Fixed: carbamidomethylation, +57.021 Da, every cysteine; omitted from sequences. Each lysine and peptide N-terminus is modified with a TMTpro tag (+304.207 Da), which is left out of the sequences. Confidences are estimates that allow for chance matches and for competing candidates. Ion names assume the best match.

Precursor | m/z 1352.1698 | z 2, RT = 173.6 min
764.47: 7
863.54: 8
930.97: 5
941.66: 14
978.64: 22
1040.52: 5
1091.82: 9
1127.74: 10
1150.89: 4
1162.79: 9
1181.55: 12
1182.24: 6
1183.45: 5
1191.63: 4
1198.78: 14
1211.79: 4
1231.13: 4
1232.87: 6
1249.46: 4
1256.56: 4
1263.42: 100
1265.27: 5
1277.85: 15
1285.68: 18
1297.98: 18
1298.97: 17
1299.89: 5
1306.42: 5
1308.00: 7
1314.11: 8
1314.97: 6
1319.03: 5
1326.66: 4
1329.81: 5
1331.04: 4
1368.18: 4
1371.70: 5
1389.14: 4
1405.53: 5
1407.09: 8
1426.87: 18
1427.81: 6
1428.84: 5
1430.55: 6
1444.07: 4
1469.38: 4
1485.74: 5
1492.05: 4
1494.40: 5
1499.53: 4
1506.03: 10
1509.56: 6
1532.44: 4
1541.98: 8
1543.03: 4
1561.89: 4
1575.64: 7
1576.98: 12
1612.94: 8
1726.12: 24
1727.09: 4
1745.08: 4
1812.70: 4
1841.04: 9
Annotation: 941.66 [y7] | 1127.74 [y9] | 1198.78 [y10] | 1297.98 [y11] | 1426.87 [y12] | 1541.98 [y13] | 1612.94 [y14] | 1726.12 [y15] | 1841.04 [y16] | 764.47 [b4] | 978.64 [b6] | 1091.82 [b7] | 1162.79 [b8] | 1277.85 [b9] | 1506.03 [b11] | 1576.98 [b12] | 1745.08 [b14-H2O] | 1298.97 [y11 isotope] | 1427.81 [y12 isotope] | 1543.03 [y13 isotope] | 1727.09 [y15 isotope]
Best hit: GCELVDLADEVASVYQSYQPR
Est. probability: 0.99
Modifications: only the fixed ones
Monoisotopic mass: 2702.3182 Da
Mass error: +2.5 ppm
Explained intensity: 42%
From protein: Mitochondrial antiviral-signaling protein (MAVS, Q7Z434)
Protein positions: 78-98
Protein's organism: Homo sapiens
Observed mass: 2702.325 Da
Order not fixed by the main ion series: G1-L4, S13-V14, Y15-R21

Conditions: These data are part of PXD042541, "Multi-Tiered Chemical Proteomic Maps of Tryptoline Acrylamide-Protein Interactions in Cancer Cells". The specimen is from Homo sapiens. enzyme=trypsin. Fragmentation = CID. Fragment masses are of low resolution, good to about 0.5 m/z.